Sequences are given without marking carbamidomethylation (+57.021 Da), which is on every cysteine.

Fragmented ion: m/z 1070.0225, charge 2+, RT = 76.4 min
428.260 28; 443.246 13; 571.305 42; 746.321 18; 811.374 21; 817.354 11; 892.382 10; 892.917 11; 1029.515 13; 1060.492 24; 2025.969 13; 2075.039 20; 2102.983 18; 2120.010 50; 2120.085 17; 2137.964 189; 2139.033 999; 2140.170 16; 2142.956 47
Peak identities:
- y4, 428.260
- b8, 811.374
- y9, 1029.515
Call: AHAEM(ox)AIALWNNMLEPVGR
Estimated confidence: 60%
Runners-up: -

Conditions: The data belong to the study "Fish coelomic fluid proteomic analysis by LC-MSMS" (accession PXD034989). The proteins underwent trypsin digestion. Acquired on timsTOF Pro.